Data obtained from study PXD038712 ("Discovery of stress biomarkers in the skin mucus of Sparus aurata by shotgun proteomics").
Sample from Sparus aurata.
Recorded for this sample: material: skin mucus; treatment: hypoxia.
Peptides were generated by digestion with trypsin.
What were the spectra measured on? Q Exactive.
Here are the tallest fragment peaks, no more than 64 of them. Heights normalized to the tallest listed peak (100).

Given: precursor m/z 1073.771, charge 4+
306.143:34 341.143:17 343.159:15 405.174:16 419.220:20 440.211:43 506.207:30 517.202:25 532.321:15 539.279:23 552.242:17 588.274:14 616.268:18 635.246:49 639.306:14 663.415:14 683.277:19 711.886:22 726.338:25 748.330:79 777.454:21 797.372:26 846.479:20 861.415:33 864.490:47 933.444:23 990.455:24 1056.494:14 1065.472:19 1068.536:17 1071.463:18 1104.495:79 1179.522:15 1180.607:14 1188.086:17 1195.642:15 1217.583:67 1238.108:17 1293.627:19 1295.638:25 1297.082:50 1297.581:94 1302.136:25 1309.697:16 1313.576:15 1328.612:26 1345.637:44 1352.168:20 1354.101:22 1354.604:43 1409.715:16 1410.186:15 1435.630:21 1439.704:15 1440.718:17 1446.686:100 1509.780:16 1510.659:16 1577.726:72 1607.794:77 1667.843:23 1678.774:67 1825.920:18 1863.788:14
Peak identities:
mz,ion
419.220,y4
639.306,y6
726.338,y7
797.372,y8
1510.659,y16
1863.788,y19
1297.082,y25²⁺
1354.101,y26²⁺
1435.630,y27²⁺
663.415,b6
777.454,b7
864.490,b8
1195.642,b11
711.886,b13²⁺
532.321,b5-H2O
846.479,b8-H2O
1068.536,b19-NH3²⁺
1439.704,b26-H2O²⁺
341.143,internal NPE
1297.581,y25²⁺ isotope
1354.604,y26²⁺ isotope
Rank 1: VIHSILNSPYANLYNPENIYLSEHGGGAGNNWASGYSQGK
Assignment confidence: 0.90
Modified residues: none
Bond coverage: 13 of 39
Protein match: Tubulin gamma chain (TUBG1, A0A671Y521)
Location: 73-112
Organism: Sparus aurata
Neutral mass: 4291.055 Da
Order not shown by the fragments: V1-L6, P9-A11, N12-L13, P16-L21, S22-H24, G25-W32, G35-Y36, S37-K40
Another precursor seems to contribute: SWQDVQTSNAYLSASATLDDIAQSEVYKK [z=3] - b4 517.202, b5 616.268, y10 1180.607, y11 1295.638, y15 1667.843